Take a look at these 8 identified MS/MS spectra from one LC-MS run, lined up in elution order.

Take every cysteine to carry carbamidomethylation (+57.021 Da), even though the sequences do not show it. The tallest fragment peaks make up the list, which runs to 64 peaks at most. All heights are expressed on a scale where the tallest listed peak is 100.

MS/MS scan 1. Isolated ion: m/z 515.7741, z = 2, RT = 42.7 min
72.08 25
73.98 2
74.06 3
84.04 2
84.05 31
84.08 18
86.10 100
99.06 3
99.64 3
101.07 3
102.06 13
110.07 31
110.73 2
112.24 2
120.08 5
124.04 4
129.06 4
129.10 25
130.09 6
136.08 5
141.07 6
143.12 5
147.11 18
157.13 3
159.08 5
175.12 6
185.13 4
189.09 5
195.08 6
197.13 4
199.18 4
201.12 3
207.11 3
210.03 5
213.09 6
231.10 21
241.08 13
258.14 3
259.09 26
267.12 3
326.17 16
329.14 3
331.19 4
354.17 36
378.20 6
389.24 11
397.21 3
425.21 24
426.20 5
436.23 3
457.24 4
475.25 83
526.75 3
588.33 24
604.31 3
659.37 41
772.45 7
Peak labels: 84.05 -> Imm-E-H2O, 84.08 -> Imm-K-NH3, 86.10 -> Imm-L/I, 102.06 -> a1+, 129.10 -> y1-H2O+, 130.09 -> y1-NH3+, 147.11 -> y1+, 157.13 -> int. IA-CO, 185.13 -> int. IA, 231.10 -> a2+, 241.08 -> b2-H2O+, 259.09 -> b2+, 329.14 -> int. PSGS, 354.17 -> b3-H2O+, 378.20 -> y4+, 425.21 -> b4-H2O+, 457.24 -> y5-H2O+, 475.25 -> y5+, 588.33 -> y6+, 659.37 -> y7+, 772.45 -> y8+
Top hit: EEIALPSGSK
Confidence: near certain, 99%
Modifications: none
Molecular formula: C44H75N11O17
Bonds covered: 6 of 9
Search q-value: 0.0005
Observed mass: 1029.534 Da
Residues whose order the peaks leave open: S7-S9

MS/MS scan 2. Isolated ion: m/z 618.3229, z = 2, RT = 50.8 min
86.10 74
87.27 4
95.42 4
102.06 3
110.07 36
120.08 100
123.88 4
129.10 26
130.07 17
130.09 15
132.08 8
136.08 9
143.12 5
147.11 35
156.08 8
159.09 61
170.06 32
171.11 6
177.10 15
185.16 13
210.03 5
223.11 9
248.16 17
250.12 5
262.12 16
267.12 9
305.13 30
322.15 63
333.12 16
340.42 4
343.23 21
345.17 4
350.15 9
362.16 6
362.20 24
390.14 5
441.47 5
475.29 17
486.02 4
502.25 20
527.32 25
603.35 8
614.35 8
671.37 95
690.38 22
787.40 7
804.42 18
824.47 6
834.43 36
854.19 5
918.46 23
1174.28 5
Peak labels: 86.10 -> Imm-L/I, 120.08 -> Imm-F, 129.10 -> y1-H2O+, 130.09 -> y1-NH3+, 143.12 -> a2+, 147.11 -> y1+, 171.11 -> b2+, 248.16 -> y2+, 345.17 -> y3-NH3+, 362.20 -> y3+, 475.29 -> y4+, 603.35 -> y5+, 690.38 -> y6+, 787.40 -> y7-NH3+, 804.42 -> y7+, 918.46 -> y8+
Top hit: IGFNNSQINTK
Confidence: near certain, 99%
Modifications: none
Molecular formula: C53H86N16O18
Bonds covered: 9 of 10
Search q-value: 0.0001
Observed mass: 1234.631 Da
Residues whose order the peaks leave open: I1-G2

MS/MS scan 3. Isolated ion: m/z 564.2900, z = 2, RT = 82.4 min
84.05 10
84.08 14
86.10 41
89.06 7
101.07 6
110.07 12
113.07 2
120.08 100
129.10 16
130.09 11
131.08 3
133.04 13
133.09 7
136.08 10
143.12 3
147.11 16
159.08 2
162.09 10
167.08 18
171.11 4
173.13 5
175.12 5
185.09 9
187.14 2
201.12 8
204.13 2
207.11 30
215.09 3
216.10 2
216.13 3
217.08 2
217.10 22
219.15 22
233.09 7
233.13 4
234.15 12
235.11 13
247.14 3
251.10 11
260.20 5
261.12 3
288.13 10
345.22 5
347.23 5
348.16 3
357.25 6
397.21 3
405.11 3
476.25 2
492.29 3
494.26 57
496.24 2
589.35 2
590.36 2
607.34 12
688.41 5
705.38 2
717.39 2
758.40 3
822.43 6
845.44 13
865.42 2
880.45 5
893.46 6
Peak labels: 84.05 -> Imm-Q-NH3, 84.08 -> Imm-K-NH3, 86.10 -> Imm-L/I, 101.07 -> Imm-Q, 120.08 -> Imm-F, 129.10 -> y1-H2O+, 130.09 -> y1-NH3+, 131.08 -> int. SA-CO, 136.08 -> Imm-Y, 147.11 -> y1+, 159.08 -> int. SA, 207.11 -> a2+, 216.10 -> int. SQ, 216.13 -> y2-H2O+, 217.10 -> b2-H2O+, 233.13 -> int. PY-CO, 234.15 -> y2+, 235.11 -> b2+, 251.10 -> int. YS, 261.12 -> int. PY, 288.13 -> b3-H2O+, 348.16 -> int. PYS, 397.21 -> y3+, 476.25 -> y4-H2O+, 494.26 -> y4+, 607.34 -> y5+, 717.39 -> y6-H2O+, 822.43 -> y7+, 893.46 -> y8+
Top hit: FSASQIPYSK
Confidence: near certain, 99%
Modifications: none
Molecular formula: C52H78N12O16
Bonds covered: 7 of 9
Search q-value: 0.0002
Observed mass: 1126.565 Da
Residues whose order the peaks leave open: F1-S2, S4-Q5

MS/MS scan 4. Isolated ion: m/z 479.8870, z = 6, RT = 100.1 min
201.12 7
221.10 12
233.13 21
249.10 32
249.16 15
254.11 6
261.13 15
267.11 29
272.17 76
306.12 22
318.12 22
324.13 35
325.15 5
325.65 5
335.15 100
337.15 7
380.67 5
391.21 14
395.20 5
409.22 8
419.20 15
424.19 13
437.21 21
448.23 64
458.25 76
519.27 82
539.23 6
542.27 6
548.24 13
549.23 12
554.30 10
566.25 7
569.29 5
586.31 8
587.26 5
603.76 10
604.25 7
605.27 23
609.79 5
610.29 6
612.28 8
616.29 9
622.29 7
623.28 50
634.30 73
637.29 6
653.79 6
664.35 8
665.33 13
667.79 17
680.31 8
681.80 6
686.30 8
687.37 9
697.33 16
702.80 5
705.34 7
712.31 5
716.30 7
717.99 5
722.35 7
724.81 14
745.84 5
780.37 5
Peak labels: 249.10 -> b2-H2O+, 267.11 -> b2+, 306.12 -> b3-H2O+, 318.12 -> y2-NH3+, 324.13 -> b3+, 335.15 -> y2+, 409.22 -> a4+, 419.20 -> b4-H2O+, 437.21 -> b4+, 448.23 -> y3+, 519.27 -> y4+, 548.24 -> b5-H2O+, 566.25 -> b5+, 605.27 -> b6-H2O+, 616.29 -> y5-H2O+, 623.28 -> b6+, 634.30 -> y5+, 705.34 -> y6+, 722.35 -> b7+
Top hit: EHGLEGVSGLHFHTHCEQNADALCR
Confidence: very likely, 90%
Modifications: only the fixed ones
Molecular formula: C119H180N40O40S2
Bonds covered: 11 of 24
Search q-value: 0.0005
Observed mass: 2873.278 Da
Residues whose order the peaks leave open: E1-H2, S8-N19, C24-R25

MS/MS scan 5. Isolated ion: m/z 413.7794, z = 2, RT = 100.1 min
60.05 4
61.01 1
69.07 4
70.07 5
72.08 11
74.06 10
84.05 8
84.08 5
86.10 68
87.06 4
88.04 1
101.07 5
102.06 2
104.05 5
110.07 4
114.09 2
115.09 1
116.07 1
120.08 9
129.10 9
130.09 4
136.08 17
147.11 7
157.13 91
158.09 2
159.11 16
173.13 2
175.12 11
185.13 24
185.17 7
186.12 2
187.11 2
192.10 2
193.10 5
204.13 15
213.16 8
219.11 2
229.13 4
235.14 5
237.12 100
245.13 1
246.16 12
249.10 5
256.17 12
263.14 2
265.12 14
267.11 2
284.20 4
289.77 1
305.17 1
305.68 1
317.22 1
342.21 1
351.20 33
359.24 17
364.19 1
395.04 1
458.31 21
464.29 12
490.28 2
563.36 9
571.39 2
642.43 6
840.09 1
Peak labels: 72.08 -> Imm-V, 86.10 -> Imm-L/I, 157.13 -> a2+, 158.09 -> y1-NH3+, 175.12 -> y1+, 185.13 -> b2+, 185.17 -> int. IV-CO, 213.16 -> int. IV, 229.13 -> y2-NH3+, 246.16 -> y2+, 256.17 -> b3+, 284.20 -> int. AIV, 342.21 -> y3-NH3+, 359.24 -> y3+, 458.31 -> y4+, 571.39 -> y5+, 642.43 -> y6+
Top hit: AIAIVLAR
Confidence: near certain, 99%
Modifications: none
Molecular formula: C38H71N11O9
Bonds covered: 6 of 7
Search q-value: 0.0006
Observed mass: 825.544 Da
Residues whose order the peaks leave open: A1-I2
Looks chimeric with: TYVIFGK (2+), giving 147.11 -> y1+, 204.13 -> y2+, 265.12 -> b2+, 351.20 -> y3+, 364.19 -> b3+, 464.29 -> y4+, 563.36 -> y5+

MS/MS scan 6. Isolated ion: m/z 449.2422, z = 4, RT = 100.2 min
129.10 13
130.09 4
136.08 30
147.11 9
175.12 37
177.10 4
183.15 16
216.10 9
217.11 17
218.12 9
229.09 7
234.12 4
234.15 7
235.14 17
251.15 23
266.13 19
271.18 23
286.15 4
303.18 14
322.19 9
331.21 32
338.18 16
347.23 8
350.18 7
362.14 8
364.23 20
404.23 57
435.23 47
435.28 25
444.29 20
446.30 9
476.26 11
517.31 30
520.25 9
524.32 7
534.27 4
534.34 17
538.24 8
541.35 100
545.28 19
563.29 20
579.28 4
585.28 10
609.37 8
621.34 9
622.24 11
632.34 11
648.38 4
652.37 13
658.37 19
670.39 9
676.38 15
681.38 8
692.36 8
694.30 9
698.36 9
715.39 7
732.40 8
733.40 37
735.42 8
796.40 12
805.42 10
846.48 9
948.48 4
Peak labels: 175.12 -> y1+, 251.15 -> b2+, 286.15 -> y2-NH3+, 303.18 -> y2+, 364.23 -> b3+, 404.23 -> y3+, 435.28 -> b4+, 517.31 -> y4+, 632.34 -> y5+, 715.39 -> b7-H2O+, 733.40 -> b7+, 846.48 -> b8+, 948.48 -> y8+
Top hit: IHIAPSNITNTDITQR
Confidence: near certain, 99%
Modifications: none
Molecular formula: C76H128N24O26
Bonds covered: 10 of 15
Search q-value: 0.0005
Observed mass: 1792.940 Da
Residues whose order the peaks leave open: I1-H2, P5-N7, T9-T11
Looks chimeric with: VDM[Oxidation]VIFR (2+), giving 322.19 -> y2+, 362.14 -> b3+, 534.34 -> y4+, 681.38 -> y5+, 796.40 -> y6+

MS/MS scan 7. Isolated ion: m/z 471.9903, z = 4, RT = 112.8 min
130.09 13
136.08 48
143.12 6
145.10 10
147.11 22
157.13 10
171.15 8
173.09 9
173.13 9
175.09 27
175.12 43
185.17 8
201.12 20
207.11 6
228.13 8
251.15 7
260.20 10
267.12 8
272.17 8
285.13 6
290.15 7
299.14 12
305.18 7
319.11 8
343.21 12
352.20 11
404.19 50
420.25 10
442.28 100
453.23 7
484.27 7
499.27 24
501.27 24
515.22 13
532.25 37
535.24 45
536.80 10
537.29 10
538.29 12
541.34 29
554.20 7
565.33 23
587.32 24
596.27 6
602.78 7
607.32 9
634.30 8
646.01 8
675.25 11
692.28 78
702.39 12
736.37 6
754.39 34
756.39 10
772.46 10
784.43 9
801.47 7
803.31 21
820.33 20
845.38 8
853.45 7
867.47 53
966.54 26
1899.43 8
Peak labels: 175.12 -> y1+, 290.15 -> y2+, 352.20 -> b3+, 404.19 -> y3+, 499.27 -> b4+, 515.22 -> y4-NH3+, 532.25 -> y4+, 675.25 -> y5-NH3+, 692.28 -> y5+, 736.37 -> b7-H2O+, 754.39 -> b7+, 803.31 -> y6-NH3+, 820.33 -> y6+, 867.47 -> b8+, 966.54 -> b9+
Top hit: ITHFPTGIVVQCQNDR
Confidence: near certain, 99%
Modifications: only the fixed ones
Molecular formula: C81H129N25O25S
Bonds covered: 11 of 15
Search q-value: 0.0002
Observed mass: 1883.932 Da
Residues whose order the peaks leave open: I1-H3, P5-G7

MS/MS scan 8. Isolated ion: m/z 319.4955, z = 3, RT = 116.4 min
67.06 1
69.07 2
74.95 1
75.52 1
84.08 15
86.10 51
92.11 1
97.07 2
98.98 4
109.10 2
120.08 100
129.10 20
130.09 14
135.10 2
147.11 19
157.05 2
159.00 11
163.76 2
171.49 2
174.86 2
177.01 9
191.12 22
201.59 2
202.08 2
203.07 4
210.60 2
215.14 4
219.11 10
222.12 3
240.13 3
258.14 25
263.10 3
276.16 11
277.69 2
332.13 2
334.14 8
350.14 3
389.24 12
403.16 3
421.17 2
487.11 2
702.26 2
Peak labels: 84.08 -> Imm-K-NH3, 86.10 -> Imm-L/I, 120.08 -> Imm-F, 129.10 -> y1-H2O+, 130.09 -> y1-NH3+, 147.11 -> y1+, 191.12 -> a2+, 203.07 -> int. DS, 219.11 -> b2+, 258.14 -> y2-H2O+, 263.10 -> int. FD, 276.16 -> y2+, 332.13 -> int. FDS-H2O, 334.14 -> b3+, 350.14 -> int. FDS, 389.24 -> y3+, 403.16 -> b4-H2O+, 421.17 -> b4+
Top hit: AFDSFIEK
Confidence: near certain, 99%
Modifications: none
Molecular formula: C45H65N9O14
Bonds covered: 6 of 7
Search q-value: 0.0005
Observed mass: 955.465 Da
Residues whose order the peaks leave open: A1-F2

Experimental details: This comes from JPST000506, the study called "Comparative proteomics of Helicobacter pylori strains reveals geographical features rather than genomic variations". Experimental condition: organism: Helicobacter pylori. The protease here was trypsin.